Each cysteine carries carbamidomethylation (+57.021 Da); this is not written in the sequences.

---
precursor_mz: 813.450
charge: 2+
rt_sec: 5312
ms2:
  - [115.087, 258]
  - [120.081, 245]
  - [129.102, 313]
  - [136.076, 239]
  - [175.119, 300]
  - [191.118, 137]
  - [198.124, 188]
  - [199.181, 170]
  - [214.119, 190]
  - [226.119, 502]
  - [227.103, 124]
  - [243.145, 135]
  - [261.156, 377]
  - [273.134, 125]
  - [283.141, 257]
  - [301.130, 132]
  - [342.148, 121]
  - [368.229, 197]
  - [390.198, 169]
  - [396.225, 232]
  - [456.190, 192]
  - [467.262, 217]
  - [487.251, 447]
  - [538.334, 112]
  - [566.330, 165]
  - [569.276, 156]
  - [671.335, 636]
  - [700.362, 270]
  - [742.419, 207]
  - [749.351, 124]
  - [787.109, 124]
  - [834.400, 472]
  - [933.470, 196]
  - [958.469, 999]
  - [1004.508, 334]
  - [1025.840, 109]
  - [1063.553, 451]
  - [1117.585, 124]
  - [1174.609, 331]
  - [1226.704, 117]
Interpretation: LLPQGLAVYPSPENK - confident
Chemical formula: C75H120N18O22
Intensity explained: 50%
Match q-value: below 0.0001
Source protein: Large ribosomal subunit protein bL9m (mrpl9, A0A8P4GTJ6)
Protein positions: 102-116
Protein's organism: Dicentrarchus labrax
Residues the ladder does not order: P3-Q4, P10-S11, N14-K15
Peak identities: 129.102: y1-H2O, 136.076: imm(Y), 199.181: a2, 243.145: y2-H2O, 261.156: y2, 283.141: int PQG, 390.198: y3, 396.225: int LPQG, 467.262: int PQGLA, 487.251: y4, 566.330: int PQGLAV, 671.335: y6, 700.362: y13 2+, 834.400: y7, 933.470: y8, 1004.508: y9, 1117.585: y10, 1174.609: y11

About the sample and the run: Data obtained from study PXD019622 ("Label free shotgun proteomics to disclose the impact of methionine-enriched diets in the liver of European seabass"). Sample origin: Dicentrarchus labrax. Conditions of this sample: material: liver; time: 85 days of feeding. Enzymatic digestion was performed using trypsin. Mass spectrometer: Q Exactive.